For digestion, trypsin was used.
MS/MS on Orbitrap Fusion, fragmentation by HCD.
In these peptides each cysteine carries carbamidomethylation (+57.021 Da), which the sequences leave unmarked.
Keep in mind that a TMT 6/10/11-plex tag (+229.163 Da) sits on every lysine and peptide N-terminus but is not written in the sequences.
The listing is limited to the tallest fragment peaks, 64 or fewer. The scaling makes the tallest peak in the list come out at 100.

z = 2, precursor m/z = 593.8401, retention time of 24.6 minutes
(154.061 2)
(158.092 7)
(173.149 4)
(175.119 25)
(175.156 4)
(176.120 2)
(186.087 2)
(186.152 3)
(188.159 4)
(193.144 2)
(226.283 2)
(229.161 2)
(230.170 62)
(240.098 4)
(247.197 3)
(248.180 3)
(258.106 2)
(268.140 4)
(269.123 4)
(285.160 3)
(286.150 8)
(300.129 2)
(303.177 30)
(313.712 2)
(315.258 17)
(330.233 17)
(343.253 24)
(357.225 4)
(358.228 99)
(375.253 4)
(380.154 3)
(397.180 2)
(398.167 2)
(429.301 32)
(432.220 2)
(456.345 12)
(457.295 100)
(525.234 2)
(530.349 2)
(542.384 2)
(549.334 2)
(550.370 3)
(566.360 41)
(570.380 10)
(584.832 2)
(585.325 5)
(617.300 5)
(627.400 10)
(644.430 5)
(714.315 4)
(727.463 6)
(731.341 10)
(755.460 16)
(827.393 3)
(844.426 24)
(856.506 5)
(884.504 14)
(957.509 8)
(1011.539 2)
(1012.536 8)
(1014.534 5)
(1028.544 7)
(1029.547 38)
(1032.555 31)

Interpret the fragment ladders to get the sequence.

Precursor neutral mass is 1185.666 Da (m/z 593.8401, charge state 2+).

Start at 19.018 (water plus a proton) and follow the y series from the C-terminus:
y1 175.119: +156.101 = R
y2 303.177: +128.058 = Q
y3 432.220: +129.043 = E
y5 617.300: +185.080 = a gap consistent with A + N, or G + Q
y6 731.341: +114.041 = N
y7 844.426: +113.085 = L/I
Step from the last y ion to MH+: 342.25 = L/I with the terminal +229.16

b ladder, read from the N-terminal end, beginning with a proton (1.007):
b1 343.253: +342.246 = L/I with the terminal +229.16
b3 570.380: +227.127 = a gap consistent with A + R, or L/I + N, or Q + V
b4 627.400: +57.020 = G
b5 755.460: +128.060 = Q
b6 884.504: +129.044 = E
Mass difference, last b ion to MH+ minus H2O: 284.16 = a gap consistent with Q + R

It matches ILNGQEQR, which is 1185.667 Da by calculation. The masses do not tell L from I, so that choice is not read from the ladders.

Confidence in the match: 0.99
What each peak is: 158.09 y1-NH3 | 175.12 y1 | 176.12 y1 M+1 | 230.17 whole tag | 286.15 y2-NH3 | 300.13 internal NGQ | 303.18 y2 | 315.26 a1 | 343.25 b1 | 432.22 y3 | 542.38 a3 | 570.38 b3 | 584.83 precursor-H2O(2+) | 585.33 precursor-NH3(2+) | 617.30 y5 | 627.40 b4 | 714.32 y6-NH3 | 727.46 a5 | 731.34 y6 | 755.46 b5 | 827.39 y7-NH3 | 844.43 y7 | 856.51 a6 | 884.50 b6